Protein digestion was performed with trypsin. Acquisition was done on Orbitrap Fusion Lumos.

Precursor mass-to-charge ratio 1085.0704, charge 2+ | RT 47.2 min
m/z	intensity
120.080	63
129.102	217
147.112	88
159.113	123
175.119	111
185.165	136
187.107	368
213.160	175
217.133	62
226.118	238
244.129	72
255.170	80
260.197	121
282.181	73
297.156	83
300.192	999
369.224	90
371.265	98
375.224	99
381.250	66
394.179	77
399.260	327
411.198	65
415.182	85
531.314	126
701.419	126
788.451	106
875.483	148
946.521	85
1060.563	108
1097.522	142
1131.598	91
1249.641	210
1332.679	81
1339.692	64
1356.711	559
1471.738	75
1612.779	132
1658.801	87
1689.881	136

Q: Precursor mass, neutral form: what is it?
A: First m/z − 1.00728, then × 2: 2168.126 Da.

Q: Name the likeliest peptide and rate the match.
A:
  SVLVIDADPQANASSGLGVDIK (prob. 0.99)

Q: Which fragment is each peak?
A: 129.102 is y1-H2O, 147.112 is y1, 159.113 is a2, 185.165 is int(VL-CO), 187.107 is b2, 213.160 is int(VL), 226.118 is int(PQ), 260.197 is y2, 282.181 is b3-H2O, 297.156 is int(PQA), 300.192 is b3, 371.265 is a4, 375.224 is y3, 381.250 is b4-H2O, 399.260 is b4, 411.198 is int(PQAN), 415.182 is int(IDAD), 531.314 is y5, 701.419 is y7, 788.451 is y8, 875.483 is y9, 946.521 is y10, 1060.563 is y11, 1131.598 is y12, 1339.692 is y14-NH3, 1356.711 is y14, 1471.738 is y15

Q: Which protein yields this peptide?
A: ParA family protein (CLI71_03715, A0A246EV49), residues 33 to 54; number of other genes with the same peptide: 2.